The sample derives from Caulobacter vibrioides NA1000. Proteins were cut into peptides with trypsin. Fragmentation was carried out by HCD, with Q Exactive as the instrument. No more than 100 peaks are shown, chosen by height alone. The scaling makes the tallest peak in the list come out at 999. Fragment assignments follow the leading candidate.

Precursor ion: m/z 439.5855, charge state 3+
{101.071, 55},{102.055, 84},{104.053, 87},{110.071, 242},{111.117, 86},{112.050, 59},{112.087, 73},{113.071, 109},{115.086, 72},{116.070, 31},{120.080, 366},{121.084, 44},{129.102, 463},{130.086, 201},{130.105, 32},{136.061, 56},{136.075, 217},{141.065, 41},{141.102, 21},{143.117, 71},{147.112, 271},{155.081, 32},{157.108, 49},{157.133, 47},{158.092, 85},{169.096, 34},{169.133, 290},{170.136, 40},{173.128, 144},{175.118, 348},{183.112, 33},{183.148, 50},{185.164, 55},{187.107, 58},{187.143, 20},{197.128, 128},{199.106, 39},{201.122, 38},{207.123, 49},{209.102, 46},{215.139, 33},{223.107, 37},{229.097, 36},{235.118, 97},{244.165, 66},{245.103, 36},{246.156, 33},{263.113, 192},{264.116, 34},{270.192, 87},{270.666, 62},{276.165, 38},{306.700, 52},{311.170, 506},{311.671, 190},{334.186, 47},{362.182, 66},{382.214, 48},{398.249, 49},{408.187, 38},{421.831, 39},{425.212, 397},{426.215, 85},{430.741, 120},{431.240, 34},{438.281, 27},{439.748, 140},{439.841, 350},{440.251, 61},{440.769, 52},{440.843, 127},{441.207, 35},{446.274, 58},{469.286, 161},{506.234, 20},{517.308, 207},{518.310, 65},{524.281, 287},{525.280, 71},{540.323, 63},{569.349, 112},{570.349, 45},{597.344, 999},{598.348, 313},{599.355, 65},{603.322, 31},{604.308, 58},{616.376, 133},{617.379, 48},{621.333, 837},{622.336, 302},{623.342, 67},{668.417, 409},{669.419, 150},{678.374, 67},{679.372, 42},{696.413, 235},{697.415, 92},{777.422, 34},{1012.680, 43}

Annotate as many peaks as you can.
597.34,b6
621.33,y5
311.17,y5^2
668.42,a7
425.21,y3
175.12,y1
598.35,b6 13C
622.34,y5 13C
169.13,int. VP-CO
524.28,y4
696.41,b7
136.08,imm(Y)
311.67,y5^2 13C
469.29,b4
669.42,a7 13C
197.13,int. VP
569.35,a6
697.42,b7 13C
270.19,b2
426.22,y3 13C
158.09,y1-NH3
112.09,imm(R-NH3)
525.28,y4 13C
623.34,y5 13C2
599.36,b6 13C2
540.32,b5
270.67,b5^2
187.11,int. VS
604.31,y5-NH3
101.07,imm(Q)
398.25,b3
157.11,y1-H2O
570.35,a6 13C
170.14,int. VP-CO 13C
408.19,y3-NH3
777.42,y7
169.10,int. VS-H2O
603.32,y5-H2O

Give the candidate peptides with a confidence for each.
RLQAAGVPVSYR (very high, 99%)

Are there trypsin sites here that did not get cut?
missed=1; after R1.

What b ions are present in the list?
b2, b3, b4, b5, b6 and b7.